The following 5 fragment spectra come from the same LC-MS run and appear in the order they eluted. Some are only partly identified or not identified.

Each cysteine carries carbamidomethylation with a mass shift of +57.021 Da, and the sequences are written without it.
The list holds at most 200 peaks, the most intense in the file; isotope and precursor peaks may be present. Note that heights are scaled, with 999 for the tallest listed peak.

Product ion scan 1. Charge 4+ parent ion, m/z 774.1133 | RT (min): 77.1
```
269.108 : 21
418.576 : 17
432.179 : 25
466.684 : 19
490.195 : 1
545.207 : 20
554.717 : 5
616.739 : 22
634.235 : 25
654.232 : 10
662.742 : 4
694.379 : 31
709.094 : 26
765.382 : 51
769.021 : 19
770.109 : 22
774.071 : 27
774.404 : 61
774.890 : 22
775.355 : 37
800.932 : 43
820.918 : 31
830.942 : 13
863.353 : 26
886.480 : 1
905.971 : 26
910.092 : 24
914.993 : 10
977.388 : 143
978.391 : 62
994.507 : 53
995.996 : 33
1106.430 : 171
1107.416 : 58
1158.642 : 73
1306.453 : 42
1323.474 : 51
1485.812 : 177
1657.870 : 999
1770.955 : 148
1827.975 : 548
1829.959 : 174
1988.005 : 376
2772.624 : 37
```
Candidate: MHVHDENNECGIGDVVEIRECRPLSK (strong, 90%)
Modified residues: only the fixed ones | Measured neutral mass: 3092.424 Da | Order taken from the database: M1-H2, V3-N7, V15-E17, I18-K26
Assigned peaks:
269.108 → b2
432.179 → b7²⁺
545.207 → b9-NH3²⁺
800.932 → y13²⁺
820.918 → y14-NH3²⁺
863.353 → b7
905.971 → y16-NH3²⁺
977.388 → b8
978.391 → b8 13C
994.507 → y17²⁺
1106.430 → b9
1158.642 → y9
1306.453 → b11-NH3
1323.474 → b11
1485.812 → y12
1657.870 → y14
1770.955 → y15
1827.975 → y16
1988.005 → y17

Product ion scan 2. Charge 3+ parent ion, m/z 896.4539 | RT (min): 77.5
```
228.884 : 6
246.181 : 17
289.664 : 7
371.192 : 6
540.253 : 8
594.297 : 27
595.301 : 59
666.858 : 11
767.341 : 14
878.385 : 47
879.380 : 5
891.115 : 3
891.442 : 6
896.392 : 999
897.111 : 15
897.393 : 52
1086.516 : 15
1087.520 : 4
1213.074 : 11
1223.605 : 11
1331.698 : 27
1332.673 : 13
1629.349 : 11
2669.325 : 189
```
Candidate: QLEQEQMKQNVPSFRPGDTVEVK (weak, 60%)
Measured neutral mass: 2686.340 Da
Assigned peaks:
246.181 → y2
371.192 → b3
1213.074 → b21-NH3²⁺
1223.605 → y21²⁺
1331.698 → y12

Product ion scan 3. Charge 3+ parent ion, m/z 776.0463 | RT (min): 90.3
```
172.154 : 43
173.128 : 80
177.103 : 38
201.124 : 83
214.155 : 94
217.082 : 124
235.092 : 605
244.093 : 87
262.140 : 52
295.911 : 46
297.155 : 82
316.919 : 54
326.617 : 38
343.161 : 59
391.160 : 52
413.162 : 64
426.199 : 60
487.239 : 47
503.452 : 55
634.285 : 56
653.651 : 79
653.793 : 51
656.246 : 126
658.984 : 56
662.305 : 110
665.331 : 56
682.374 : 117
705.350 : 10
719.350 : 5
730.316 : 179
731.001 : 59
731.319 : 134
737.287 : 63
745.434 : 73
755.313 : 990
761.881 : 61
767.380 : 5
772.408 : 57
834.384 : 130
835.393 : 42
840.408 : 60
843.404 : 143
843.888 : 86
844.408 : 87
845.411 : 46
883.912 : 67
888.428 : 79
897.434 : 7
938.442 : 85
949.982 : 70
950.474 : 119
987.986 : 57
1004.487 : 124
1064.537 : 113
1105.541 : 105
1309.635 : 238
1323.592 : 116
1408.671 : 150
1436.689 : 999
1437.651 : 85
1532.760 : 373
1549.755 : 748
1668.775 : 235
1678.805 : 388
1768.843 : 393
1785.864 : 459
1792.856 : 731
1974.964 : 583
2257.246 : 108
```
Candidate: SGMHQDVPKEDVIIENVTVSE (strong, 90%)
Modified residues: none | Measured neutral mass: 2325.117 Da | Order taken from the database: S1-H4, Q5-D6, P8-V12, V17-V19, S20-E21
Assigned peaks:
173.128 → int(VT-CO)
201.124 → int(VT)
217.082 → y2-H2O
235.092 → y2
244.093 → int(QD)
343.161 → int(QDV)
413.162 → b4
653.793 → b12-NH3²⁺
656.246 → b6
662.305 → b12²⁺
682.374 → int(PKEDVI)
755.313 → b7
888.428 → b16-NH3²⁺
987.986 → b18-H2O²⁺
1323.592 → b12
1436.689 → b13
1532.760 → b14-NH3
1549.755 → b14
1678.805 → b15
1792.856 → b16
1974.964 → b18-H2O

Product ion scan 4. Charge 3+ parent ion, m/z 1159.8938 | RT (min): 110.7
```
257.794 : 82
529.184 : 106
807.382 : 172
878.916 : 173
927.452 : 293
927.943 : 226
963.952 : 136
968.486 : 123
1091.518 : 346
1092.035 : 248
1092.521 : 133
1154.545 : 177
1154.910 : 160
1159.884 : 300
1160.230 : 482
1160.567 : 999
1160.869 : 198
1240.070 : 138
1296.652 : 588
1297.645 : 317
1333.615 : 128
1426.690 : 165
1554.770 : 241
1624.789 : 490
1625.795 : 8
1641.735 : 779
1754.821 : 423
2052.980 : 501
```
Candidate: (pyro)-QDRICLFTLSDDGHLVAQEPAEVNTVEGAGPR (weak, 60%)
Measured neutral mass: 3476.660 Da
Assigned peaks:
927.452 → b16²⁺
1091.518 → b19²⁺
1240.070 → b22²⁺
1296.652 → y13
1297.645 → y13 13C
1624.789 → y16
1625.795 → y16 13C
1641.735 → b14
1754.821 → b15
2052.980 → b18

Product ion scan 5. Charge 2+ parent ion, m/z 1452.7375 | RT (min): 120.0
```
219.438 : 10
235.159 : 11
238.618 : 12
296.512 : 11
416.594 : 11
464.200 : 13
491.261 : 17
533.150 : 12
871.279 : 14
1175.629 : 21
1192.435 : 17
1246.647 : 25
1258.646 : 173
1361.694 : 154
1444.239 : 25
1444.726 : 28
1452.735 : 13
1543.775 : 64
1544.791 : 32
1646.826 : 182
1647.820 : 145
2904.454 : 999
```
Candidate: LQQYREMLIADGIDPNELLNSMAAAK (weak, 60%)
Measured neutral mass: 2903.460 Da
Assigned peaks:
491.261 → y5
1175.629 → b9
1246.647 → b10
1258.646 → y12
1361.694 → b11
1444.239 → p-NH3²⁺
1452.735 → p²⁺
1543.775 → y15
1544.791 → y15 13C
1646.826 → b14
1647.820 → b14 13C
2904.454 → p

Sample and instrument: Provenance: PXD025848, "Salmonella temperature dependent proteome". Species of origin: Salmonella enterica subsp. enterica serovar Typhimurium str. 14028S. Late-log cells lysed in 9.3 M urea; DTT reduction, iodoacetamide alkylation, LysC/trypsin digestion; nano-LC on PepMap C18 (50 cm, 180 min gradient) with Q Exactive Plus, data-dependent MS/MS, label-free quantification. Sample conditions: strain: 14028s (NCTC 12023); genotype: wild type; material: whole cell lysate; treatment: growth temperature 20 °C; medium: LB medium. The protease used was trypsin.